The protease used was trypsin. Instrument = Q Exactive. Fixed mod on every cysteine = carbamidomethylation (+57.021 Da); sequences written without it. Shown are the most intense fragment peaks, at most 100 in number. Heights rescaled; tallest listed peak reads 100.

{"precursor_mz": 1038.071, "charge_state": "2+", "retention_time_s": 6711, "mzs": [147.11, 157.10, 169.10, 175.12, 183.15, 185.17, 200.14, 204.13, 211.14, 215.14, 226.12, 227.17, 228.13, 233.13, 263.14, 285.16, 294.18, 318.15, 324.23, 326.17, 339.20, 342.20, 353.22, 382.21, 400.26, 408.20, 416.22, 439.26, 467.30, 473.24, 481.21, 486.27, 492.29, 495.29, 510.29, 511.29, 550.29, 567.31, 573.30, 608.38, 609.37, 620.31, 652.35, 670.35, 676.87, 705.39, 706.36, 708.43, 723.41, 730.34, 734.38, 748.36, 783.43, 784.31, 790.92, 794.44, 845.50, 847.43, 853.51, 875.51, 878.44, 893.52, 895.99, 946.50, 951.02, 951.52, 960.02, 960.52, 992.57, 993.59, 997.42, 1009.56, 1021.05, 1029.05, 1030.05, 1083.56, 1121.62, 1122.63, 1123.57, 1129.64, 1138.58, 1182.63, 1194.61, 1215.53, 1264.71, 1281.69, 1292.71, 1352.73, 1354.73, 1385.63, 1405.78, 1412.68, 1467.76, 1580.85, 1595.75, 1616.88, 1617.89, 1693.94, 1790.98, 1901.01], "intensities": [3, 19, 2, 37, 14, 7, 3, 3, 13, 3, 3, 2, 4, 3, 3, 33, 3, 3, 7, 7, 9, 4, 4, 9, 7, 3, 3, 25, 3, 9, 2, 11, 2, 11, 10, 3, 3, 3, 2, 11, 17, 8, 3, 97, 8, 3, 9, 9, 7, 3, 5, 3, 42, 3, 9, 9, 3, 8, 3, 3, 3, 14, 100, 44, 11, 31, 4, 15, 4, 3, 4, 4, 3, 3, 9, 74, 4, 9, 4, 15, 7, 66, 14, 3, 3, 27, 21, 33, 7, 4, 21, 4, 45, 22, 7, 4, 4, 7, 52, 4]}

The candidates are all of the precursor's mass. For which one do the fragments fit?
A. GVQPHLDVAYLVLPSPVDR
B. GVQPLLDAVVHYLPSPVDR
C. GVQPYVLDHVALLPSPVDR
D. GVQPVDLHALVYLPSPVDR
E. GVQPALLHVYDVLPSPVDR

B fits best. Matched b and y ions stand at 18 for A, 34 for B, 18 for C, 20 for D and 18 for E.

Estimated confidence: 99%
Annotated peaks: {"y(1)": 175.12, "y(4)": 486.27, "y(5)": 573.30, "y(6)": 670.35, "y(7)": 783.43, "y(8)": 946.50, "y(9)": 1083.56, "y(10)": 1182.63, "y(11)": 1281.69, "y(12)": 1352.73, "y(12) 2+": 676.87, "y(13)": 1467.76, "y(13) 2+": 734.38, "y(14)": 1580.85, "y(14) 2+": 790.92, "y(15)": 1693.94, "y(16)": 1790.98, "y(16) 2+": 895.99, "y(17) 2+": 960.02, "y(18) 2+": 1009.56, "b(2)": 157.10, "b(3)": 285.16, "b(4)": 382.21, "b(5)": 495.29, "b(6)": 608.38, "b(7)": 723.41, "b(8)": 794.44, "b(9)": 893.52, "b(10)": 992.57, "b(11)": 1129.64, "b(12)": 1292.71, "b(13)": 1405.78, "b(18)": 1901.01, "b(18) 2+": 951.02, "y(17)-NH3 2+": 951.52, "b(7)-H2O": 705.39, "b(9)-H2O": 875.51, "a(5)": 467.30, "a(12)": 1264.71, "precursor-H2O 2+": 1029.05, "internal PL-CO": 183.15, "internal VQ-CO": 200.14, "internal PL": 211.14, "internal QP": 226.12, "internal LL": 227.17, "internal VQ": 228.13, "internal PLL": 324.23, "internal QPL": 339.20, "internal LLD": 342.20, "internal PLLD": 439.26, "internal PLLDA": 510.29, "internal PLLDAV": 609.37}